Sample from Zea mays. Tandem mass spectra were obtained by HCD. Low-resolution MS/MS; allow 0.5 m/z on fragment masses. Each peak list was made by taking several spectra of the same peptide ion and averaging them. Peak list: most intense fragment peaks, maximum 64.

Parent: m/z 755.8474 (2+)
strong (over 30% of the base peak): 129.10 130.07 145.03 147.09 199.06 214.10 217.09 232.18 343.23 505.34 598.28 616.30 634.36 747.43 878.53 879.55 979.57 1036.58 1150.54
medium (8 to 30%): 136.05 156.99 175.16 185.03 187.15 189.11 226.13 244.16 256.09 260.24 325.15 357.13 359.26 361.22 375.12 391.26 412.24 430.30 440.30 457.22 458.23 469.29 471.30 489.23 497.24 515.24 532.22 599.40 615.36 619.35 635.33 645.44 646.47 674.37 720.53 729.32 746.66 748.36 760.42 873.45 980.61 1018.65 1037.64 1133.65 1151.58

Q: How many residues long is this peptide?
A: Peptide length = 14 residues.

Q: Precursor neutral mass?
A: Taking the proton mass 1.00728 off the m/z and then multiplying by 2 gives 1509.680 Da.

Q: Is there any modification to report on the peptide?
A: Modifications to report: none.

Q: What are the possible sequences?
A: SGSENGTMIENMIK, probability 0.99

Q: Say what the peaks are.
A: 878.53 is y(7) | 747.43 is y(6) | 1036.58 is y(9) | 634.36 is y(5) | 1150.54 is y(10) | 505.34 is y(4) | 214.10 is b(3)-H2O | 147.09 is y(1) | 979.57 is y(8) | 343.23 is b(4)-H2O | 129.10 is y(1)-H2O | 145.03 is b(2) | 232.18 is b(3) | 879.55 is y(7) M+1 | 616.30 is b(7)-NH3 or y(5)-H2O | 1037.64 is y(9) M+1 | 748.36 is y(6) M+1 | 391.26 is y(3) | 260.24 is y(2) | 515.24 is b(6)-NH3 | 1151.58 is y(10) M+1 | 635.33 is y(5) M+1 | 980.61 is y(8) M+1 | 458.23 is b(5)-NH3 | 532.22 is b(6) | 361.22 is b(4) | 615.36 is b(7)-H2O | 457.22 is b(5)-H2O

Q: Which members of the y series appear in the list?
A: y1, y2, y3, y4, y5, y6, y7, y8, y9 and y10.